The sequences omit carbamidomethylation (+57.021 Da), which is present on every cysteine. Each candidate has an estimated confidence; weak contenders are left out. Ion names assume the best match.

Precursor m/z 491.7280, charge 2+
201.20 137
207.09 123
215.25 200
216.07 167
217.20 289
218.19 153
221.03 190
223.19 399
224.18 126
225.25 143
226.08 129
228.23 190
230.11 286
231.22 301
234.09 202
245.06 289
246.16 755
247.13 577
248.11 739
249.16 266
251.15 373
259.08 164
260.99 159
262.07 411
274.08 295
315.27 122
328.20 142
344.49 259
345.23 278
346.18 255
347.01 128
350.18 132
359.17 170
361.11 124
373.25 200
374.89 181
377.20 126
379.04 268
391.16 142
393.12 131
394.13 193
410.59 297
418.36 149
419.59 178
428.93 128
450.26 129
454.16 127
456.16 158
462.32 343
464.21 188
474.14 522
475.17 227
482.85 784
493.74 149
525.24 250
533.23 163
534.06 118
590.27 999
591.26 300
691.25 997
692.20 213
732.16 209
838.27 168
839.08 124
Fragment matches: 262.07 is y2+ +DK; 391.16 is y3+ +E; 462.32 is y4+ +A; 533.23 is y5+ +A; 590.27 is y6+ +G; 691.25 is y7+ +T; 838.27 is y8+ +F; 393.12 is b4+; 450.26 is b5+ +G; 245.06 is y2-NH3+; 274.08 is b3-H2O+; 482.85 is p-H2O++; 591.26 is y6+ 13C; 692.20 is y7+ 13C
Candidate: GSFTGAAEDK (0.99)
Formula: C41H63N11O17 | Calculated monoisotopic mass: 981.4403 Da | Precursor error: +1.1 ppm | Intensity explained: 32% | Backbone bonds with an ion: 7 of 9 | Source protein: Transcriptional regulatory protein LevR (levR, P23914) | Residues: 199-208 | Protein's organism: Bacillus subtilis | Order not fixed by the main ion series: G1-S2, D9-K10

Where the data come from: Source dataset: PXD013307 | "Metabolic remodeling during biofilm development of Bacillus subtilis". The sample comes from Bacillus subtilis subsp. subtilis NCIB 3610 = ATCC 6051 = DSM 10. Recorded for this sample: strain: NCIB 3610; material: pellicle biofilm cells; time: 32 h. Digestion of the proteins employed trypsin. Method used for fragmentation: HCD. The fragment scans are low resolution (about ±0.5 m/z).